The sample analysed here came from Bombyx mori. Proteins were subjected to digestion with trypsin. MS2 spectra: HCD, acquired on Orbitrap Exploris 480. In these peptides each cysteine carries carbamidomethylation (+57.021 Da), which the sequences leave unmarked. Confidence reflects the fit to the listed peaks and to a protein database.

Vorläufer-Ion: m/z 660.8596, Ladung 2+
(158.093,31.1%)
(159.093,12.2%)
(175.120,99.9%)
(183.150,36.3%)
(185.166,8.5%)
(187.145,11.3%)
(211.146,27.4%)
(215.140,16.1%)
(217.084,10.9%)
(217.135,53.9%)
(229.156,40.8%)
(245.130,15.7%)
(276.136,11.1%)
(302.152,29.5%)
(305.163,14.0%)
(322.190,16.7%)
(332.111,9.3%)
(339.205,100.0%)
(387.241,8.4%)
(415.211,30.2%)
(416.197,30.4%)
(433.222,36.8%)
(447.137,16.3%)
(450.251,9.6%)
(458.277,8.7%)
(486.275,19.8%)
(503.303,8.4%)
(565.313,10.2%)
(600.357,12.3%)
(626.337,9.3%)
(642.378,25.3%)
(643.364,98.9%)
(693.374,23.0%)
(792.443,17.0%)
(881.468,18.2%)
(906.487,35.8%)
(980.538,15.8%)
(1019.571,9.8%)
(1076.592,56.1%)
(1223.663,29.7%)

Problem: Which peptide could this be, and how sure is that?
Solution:
1. PFGLNVQLNYR, 99%

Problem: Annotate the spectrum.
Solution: 158.09 (y1-NH3) | 175.12 (y1) | 217.14 (a2) | 245.13 (b2) | 302.15 (b3) | 565.31 (y4) | 693.37 (y5) | 792.44 (y6) | 906.49 (y7) | 1019.57 (y8) | 1076.59 (y9) | 1223.66 (y10)